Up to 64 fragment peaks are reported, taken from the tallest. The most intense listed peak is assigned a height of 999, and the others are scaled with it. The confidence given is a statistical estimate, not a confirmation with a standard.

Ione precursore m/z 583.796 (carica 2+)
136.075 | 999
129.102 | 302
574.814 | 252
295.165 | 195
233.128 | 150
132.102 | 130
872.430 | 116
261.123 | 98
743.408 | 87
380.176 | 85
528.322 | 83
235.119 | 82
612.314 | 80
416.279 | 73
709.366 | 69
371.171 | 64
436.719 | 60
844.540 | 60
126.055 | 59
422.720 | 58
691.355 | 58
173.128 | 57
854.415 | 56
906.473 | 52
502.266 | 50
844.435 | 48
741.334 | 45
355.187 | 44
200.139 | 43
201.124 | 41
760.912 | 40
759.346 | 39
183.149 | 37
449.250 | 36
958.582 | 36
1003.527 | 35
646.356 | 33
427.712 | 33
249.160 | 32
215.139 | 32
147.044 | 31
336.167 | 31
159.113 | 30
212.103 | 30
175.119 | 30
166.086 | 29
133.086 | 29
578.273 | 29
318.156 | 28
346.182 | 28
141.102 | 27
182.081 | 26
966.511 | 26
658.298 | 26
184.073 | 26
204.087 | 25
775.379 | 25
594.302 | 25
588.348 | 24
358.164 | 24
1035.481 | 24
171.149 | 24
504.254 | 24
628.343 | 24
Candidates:
* YPYPHTLYL [very high, 99%]
Monoisotopic mass: 1165.5808 Da
Share of listed intensity explained: 61%
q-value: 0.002
Protein: Large ribosomal subunit protein mL37 (MRPL37, Q9BZE1)
Protein's organism: Homo sapiens
Order not fixed by the main ion series: none
Fragment matches: y1+ +L (132.102) | y2+ +Y (295.165) | y5+ +HTL (646.356) | y6+ +P (743.408) | y7+ +Y (906.473) | y8+ +P (1003.527) | y8++ (502.266) | b2+ +YP (261.123) | b5+ +YPH (658.298) | b6+ +T (759.346) | b6++ (380.176) | b7+ +L (872.430) | b7++ (436.719) | y5-H2O+ (628.343) | b6-H2O+ (741.334) | b6-H2O++ (371.171) | b7-H2O+ (854.415) | b7-H2O++ (427.712) | a2+ (233.128) | a7+ (844.435) | internal-TL (215.139) | internal-PH (235.119) | internal-PHT-H2O (318.156) | internal-PHT (336.167) | internal-PHTL (449.250) | internal-PHTLY (612.314) | internal-PYPHTL (709.366) | Y immonium (136.075)

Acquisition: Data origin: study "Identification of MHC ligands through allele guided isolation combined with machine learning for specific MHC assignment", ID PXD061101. Species of origin: Homo sapiens. Sample conditions: strain: LP-1; material: cell line MHC class I immunopeptides; extract: 50% acetonitrile C18 elution. No protease was added before measurement. The peptide ions were fragmented by HCD; the mass spectrometer was Q Exactive.